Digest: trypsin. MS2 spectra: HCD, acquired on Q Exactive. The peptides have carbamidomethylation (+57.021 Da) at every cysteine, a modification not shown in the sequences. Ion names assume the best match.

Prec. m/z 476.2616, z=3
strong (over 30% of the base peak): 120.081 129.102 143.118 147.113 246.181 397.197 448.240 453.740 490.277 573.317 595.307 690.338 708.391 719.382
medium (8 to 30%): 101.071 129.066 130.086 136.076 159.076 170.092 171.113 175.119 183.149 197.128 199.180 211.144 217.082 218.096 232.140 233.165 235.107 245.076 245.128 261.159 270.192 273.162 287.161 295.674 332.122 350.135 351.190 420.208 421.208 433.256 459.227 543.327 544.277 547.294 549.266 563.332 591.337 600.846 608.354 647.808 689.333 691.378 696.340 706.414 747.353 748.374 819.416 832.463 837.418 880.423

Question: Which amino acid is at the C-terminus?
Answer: Lysine, symbol K.

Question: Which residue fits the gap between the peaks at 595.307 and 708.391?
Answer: The gap comes to 113.084. The residue that fits is leucine or isoleucine (L/I), residue mass 113.084.

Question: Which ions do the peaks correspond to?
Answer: 101.07 [Q immonium], 120.08 [F immonium], 129.10 [y1-H2O], 130.09 [y1-NH3], 136.08 [Y immonium], 147.11 [y1], 159.08 [int(GT)], 233.17 [int(LF-CO)], 235.11 [int(FS)], 246.18 [y2], 261.16 [int(LF)], 270.19 [b2], 287.16 [b5-H2O++], 332.12 [int(FSD-H2O)], 350.14 [int(FSD)], 351.19 [b6-H2O++], 433.26 [b3], 448.24 [y4], 490.28 [b4], 573.32 [b5-H2O], 595.31 [y5], 708.39 [y6], 719.38 [b6], 819.42 [y7-NH3], 832.46 [b7]

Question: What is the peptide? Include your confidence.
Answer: RLYGTQLFSDVK, 99%

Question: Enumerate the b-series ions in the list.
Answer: b2, b3, b4, b6 and b7.

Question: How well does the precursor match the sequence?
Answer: The error is +0.9 ppm relative to the theoretical m/z of 476.2611.

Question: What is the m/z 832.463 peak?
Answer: m/z 832.463 corresponds to b7, i.e. the first 7 residues (RLYGTQL), charge 1+.

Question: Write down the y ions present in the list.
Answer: y1, y2, y4, y5 and y6.